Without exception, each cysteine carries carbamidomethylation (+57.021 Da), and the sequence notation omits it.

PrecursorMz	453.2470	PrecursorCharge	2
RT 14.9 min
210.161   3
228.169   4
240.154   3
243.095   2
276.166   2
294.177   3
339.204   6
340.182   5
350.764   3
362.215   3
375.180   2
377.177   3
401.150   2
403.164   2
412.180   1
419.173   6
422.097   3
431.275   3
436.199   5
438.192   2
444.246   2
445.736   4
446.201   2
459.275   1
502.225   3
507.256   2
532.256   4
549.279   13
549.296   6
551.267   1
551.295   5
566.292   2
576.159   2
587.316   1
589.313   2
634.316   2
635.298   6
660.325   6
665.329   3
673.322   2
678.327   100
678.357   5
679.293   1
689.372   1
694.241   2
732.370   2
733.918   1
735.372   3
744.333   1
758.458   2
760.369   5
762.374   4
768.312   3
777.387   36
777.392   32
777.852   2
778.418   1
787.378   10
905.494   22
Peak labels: {"276.17": "y2", "436.20": "y3", "549.28": "y4", "678.33": "y5", "777.39": "y6", "228.17": "b2", "419.17": "y3-NH3", "532.26": "y4-NH3", "660.33": "y5-H2O", "760.37": "y6-NH3", "210.16": "b2-H2O", "339.20": "b3-H2O", "340.18": "b3-NH3", "444.25": "precursor-H2O++", "403.16": "internal EIC"}
Match: KVEICTR
Confidence in the match: firm, 99%
Modified residues: only the fixed ones; Error: -0.7 ppm; Matched intensity: 53%; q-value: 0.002; Organism: Caulobacter vibrioides; Observed mass: 904.479 Da; Order taken from the database: T6-R7

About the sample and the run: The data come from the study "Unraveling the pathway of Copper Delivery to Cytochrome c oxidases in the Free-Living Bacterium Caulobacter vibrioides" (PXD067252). The sample derives from Caulobacter vibrioides NA1000. Digested with trypsin. Acquisition instrument: timsTOF Pro.